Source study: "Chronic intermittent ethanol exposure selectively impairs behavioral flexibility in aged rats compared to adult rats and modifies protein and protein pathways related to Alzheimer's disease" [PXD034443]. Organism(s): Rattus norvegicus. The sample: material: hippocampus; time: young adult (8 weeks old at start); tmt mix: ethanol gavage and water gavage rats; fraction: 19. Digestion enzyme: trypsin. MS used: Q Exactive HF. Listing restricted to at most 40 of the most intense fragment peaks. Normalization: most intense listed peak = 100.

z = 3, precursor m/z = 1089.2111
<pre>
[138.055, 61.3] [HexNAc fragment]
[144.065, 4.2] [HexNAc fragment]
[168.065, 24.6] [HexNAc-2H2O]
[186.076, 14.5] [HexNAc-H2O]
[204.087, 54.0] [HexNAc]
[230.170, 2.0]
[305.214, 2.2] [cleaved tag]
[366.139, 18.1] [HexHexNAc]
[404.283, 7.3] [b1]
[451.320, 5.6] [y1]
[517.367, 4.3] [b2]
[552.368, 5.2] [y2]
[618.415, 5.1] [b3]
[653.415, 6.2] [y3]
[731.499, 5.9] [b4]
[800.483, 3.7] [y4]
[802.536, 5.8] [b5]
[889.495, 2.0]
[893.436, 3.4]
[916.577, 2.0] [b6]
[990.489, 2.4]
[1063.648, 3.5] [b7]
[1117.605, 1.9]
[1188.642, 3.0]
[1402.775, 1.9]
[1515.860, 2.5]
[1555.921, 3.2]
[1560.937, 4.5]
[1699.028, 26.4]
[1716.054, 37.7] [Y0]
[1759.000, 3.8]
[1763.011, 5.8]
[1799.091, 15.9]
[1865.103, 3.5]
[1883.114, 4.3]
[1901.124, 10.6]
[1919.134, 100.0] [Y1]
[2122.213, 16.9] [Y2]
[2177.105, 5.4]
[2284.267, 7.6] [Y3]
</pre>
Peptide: (tmtpro)-VLTLANFTTK(tmtpro) with an N-glycan of about 1550 Da, composition not settled
Confidence: 90%
Lower-ranked matches: -
Precursor neutral mass: 3264.611 Da